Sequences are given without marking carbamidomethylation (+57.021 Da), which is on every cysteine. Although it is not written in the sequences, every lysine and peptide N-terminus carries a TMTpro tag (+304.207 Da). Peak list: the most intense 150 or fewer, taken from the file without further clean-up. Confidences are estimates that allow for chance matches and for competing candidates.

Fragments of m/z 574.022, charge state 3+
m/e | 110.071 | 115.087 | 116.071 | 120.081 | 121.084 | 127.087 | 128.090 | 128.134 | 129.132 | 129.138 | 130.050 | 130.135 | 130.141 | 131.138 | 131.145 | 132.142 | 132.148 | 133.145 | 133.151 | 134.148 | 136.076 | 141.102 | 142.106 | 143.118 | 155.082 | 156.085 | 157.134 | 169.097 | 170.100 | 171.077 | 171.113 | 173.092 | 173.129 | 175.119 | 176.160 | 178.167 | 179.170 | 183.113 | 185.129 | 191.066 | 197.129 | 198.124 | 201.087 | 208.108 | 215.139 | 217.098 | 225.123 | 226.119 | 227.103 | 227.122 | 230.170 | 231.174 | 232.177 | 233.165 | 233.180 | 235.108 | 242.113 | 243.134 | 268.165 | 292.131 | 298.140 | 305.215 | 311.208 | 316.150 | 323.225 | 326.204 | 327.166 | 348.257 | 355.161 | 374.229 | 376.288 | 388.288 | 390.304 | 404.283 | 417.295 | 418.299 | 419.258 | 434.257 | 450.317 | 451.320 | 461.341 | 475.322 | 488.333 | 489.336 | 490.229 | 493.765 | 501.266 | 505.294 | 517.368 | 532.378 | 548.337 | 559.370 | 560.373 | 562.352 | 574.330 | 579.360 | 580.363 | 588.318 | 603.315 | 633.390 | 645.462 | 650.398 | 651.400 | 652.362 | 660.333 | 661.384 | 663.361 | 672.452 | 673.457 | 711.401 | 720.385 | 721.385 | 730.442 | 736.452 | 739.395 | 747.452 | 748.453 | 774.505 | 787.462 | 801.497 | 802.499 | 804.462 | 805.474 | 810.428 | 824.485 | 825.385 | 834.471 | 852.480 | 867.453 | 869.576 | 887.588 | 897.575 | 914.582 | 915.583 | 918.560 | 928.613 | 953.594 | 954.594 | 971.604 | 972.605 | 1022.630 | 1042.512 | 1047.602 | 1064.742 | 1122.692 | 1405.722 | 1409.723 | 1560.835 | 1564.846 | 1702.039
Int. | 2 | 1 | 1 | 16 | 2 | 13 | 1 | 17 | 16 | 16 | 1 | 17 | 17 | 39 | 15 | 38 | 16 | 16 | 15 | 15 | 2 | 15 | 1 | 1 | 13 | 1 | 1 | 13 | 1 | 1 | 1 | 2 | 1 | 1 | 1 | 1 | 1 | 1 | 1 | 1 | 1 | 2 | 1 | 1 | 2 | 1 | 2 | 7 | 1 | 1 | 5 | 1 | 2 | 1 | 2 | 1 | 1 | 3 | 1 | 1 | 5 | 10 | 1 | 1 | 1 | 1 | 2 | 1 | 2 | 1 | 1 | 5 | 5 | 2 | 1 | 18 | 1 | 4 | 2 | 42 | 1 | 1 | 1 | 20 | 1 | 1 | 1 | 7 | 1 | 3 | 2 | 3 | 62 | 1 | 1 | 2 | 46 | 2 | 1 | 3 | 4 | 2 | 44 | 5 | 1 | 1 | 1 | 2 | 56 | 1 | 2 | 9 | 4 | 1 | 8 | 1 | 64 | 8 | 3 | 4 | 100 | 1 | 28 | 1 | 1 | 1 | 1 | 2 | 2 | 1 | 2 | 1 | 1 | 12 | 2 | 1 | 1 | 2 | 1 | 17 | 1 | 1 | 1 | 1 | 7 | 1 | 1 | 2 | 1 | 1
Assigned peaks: 451.320 (y1) | 580.363 (y2) | 651.400 (y3) | 326.204 (y3 2+) | 748.453 (y4) | 805.474 (y5) | 918.560 (y6) | 1047.602 (y7) | 418.299 (b1) | 489.336 (b2) | 560.373 (b3) | 673.457 (b4) | 802.499 (b5) | 915.583 (b6) | 972.605 (b7) | 562.352 (y2-H2O) | 633.390 (y3-H2O) | 730.442 (y4-H2O) | 787.462 (y5-H2O) | 897.575 (b6-H2O) | 954.594 (b7-H2O) | 1122.692 (b9-H2O) | 390.304 (a1) | 461.341 (a2) | 532.378 (a3) | 645.462 (a4) | 774.505 (a5) | 887.588 (a6) | 127.087 (internal GP-CO) | 141.102 (internal PA-CO) | 143.118 (internal LG-CO) | 155.082 (internal GP) | 157.134 (internal AL-CO) | 169.097 (internal PA) | 171.113 (internal LG) | 173.092 (internal AE-CO) | 185.129 (internal AL) | 201.087 (internal AE) | 215.139 (internal LE-CO) | 225.123 (internal LE-H2O) | 226.119 (internal GPA) | 243.134 (internal LE) | 268.165 (internal LGP) | 298.140 (internal PAE) | 355.161 (internal GPAE) | 305.215 (tag ion) | 128.134 (reporter ion) | 129.132 (reporter ion) | 129.138 (reporter ion) | 130.135 (reporter ion) | 130.141 (reporter ion) | 131.138 (reporter ion) | 131.145 (reporter ion) | 132.142 (reporter ion) | 132.148 (reporter ion) | 133.145 (reporter ion) | 133.151 (reporter ion) | 134.148 (reporter ion) | 128.090 (internal GP-CO iso1) | 142.106 (internal PA-CO iso1) | 156.085 (internal GP iso1) | 170.100 (internal PA iso1) | 227.122 (internal GPA iso1)
Sequence: IAALELGPAEK [almost certain]
Modified residues: only the fixed ones
Formula: C66[13C]14H136N14[15N]4O22
Calculated monoisotopic mass: 1719.0428 Da
Matched intensity: 86%
Cleavages seen: 10 of 10
Precursor neutral mass: 1719.044 Da
Termini: one end was not made by the enzyme
Stretches of unproven order: none

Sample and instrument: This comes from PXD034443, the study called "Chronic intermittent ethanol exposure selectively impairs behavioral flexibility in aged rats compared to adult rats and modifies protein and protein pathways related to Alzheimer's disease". Sample source (organism): Rattus norvegicus. Conditions of this sample: material: hippocampus; time: aged (70 weeks old at start); tmt mix: ethanol gavage and water gavage rats; fraction: 7. Protein digestion was performed with trypsin. Acquired on Q Exactive HF.